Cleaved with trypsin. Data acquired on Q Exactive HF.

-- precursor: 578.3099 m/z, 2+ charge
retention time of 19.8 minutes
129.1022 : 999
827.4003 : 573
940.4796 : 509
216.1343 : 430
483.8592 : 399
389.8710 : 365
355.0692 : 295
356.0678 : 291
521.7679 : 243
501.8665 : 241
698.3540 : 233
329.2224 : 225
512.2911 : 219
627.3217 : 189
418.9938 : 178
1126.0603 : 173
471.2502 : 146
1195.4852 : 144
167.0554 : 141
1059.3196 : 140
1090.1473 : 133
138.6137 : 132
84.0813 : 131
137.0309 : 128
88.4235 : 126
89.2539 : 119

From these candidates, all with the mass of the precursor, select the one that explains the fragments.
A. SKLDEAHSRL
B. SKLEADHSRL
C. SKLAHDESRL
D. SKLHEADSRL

B.

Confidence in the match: 0.99
What each peak is: 827.40 = y7 | 940.48 = y8 | 216.13 = b2 | 698.35 = y6 | 329.22 = b3 | 512.29 = y4 | 627.32 = y5 | 84.08 = imm K-NH3